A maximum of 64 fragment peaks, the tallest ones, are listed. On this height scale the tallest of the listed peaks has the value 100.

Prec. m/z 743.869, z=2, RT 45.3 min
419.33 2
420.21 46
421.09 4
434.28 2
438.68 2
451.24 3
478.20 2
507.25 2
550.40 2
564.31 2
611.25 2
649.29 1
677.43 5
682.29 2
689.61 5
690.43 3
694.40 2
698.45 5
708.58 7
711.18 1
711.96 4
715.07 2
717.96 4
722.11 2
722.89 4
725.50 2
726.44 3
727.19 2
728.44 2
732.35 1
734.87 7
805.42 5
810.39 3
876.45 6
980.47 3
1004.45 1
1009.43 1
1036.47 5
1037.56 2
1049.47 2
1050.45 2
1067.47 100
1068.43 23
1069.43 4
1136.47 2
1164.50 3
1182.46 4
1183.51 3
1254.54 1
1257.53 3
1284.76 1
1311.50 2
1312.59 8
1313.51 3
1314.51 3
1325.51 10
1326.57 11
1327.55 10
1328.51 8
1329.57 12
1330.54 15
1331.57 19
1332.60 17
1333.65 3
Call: [+304.2071]-DSGIQAC[+57.0215]FER, 99%
Mods: a TMTpro tag on the N-terminus and carbamidomethylation on C7
Intensity explained: 54%
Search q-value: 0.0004
Source protein: Guanine nucleotide-binding protein G(t) subunit alpha-1 (GNAT1, P11488)
Location: 129-138
Fragment ions:
y3 451.24
y4 611.25
y5 682.29
y6 810.39
y8 980.47
y9 1067.47
b1 420.21
b4 677.43
b5 805.42
b6 876.45
b7 1036.47
b8 1183.51
b9 1312.59
y9-H2O 1049.47
p-H2O 2+ 734.87
b1 iso1 421.09
b7 iso1 1037.56
y9 iso1 1068.43
b9 iso1 1313.51

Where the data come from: The sample under study is from Homo sapiens. Experimental condition: material: retina (macular punch inferior to fovea); mixed in multiplex: post-mortem interval 12 h and 18 h, 7 donors; fraction: high pH fraction 20% acetonitrile. Proteins were cut into peptides with trypsin. The spectra come from Orbitrap Eclipse, and fragmentation was by CID. Low-resolution MS/MS; allow 0.5 m/z on fragment masses.